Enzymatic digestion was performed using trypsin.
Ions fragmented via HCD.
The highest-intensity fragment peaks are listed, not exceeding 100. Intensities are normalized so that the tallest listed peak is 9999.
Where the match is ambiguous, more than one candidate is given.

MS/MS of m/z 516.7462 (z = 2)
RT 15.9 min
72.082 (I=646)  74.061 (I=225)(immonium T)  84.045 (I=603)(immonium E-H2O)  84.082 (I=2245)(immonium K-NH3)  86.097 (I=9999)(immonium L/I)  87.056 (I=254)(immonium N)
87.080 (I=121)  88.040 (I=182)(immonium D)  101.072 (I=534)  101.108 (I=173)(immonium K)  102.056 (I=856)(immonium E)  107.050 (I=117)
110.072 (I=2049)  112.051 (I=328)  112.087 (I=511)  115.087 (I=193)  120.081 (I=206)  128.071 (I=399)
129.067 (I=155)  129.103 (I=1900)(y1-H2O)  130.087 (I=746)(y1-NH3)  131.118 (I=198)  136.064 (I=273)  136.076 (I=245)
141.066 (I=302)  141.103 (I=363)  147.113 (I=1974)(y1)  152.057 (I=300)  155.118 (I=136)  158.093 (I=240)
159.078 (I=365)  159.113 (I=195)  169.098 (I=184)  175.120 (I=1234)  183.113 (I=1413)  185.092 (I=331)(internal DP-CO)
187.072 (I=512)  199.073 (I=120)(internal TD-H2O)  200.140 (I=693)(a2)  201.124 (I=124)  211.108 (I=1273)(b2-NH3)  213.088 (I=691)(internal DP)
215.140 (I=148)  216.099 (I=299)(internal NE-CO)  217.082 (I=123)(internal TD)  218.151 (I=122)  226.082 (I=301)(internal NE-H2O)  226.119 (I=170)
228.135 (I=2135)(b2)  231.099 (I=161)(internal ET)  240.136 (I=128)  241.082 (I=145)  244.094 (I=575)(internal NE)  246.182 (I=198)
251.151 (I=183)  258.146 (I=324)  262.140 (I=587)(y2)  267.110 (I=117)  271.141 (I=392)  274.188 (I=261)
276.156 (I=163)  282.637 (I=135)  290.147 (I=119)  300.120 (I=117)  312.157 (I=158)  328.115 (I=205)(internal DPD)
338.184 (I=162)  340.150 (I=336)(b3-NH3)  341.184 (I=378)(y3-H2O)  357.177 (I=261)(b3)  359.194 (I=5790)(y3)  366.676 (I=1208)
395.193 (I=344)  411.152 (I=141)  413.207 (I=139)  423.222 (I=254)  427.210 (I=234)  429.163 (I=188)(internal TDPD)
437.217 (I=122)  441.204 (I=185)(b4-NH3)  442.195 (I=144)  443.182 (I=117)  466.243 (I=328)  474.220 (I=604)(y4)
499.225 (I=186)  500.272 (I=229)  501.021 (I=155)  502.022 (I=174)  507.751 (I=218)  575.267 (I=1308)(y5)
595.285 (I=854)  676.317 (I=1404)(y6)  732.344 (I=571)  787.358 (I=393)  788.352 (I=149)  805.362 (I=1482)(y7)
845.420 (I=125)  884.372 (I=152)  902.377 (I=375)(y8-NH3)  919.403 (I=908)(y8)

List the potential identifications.
LNETTDPDK
Assignment confidence: 99%
Not ruled out: none found

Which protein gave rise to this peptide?
Cysteine--tRNA ligase, cytoplasmic (CARS1, P49589), residues 140 to 148.

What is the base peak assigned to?
It is immonium L/I at m/z 86.097: the immonium ion of leucine or isoleucine.

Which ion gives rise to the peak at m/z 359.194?
m/z 359.194 is y3: the last 3 residues (PDK), charge 1+.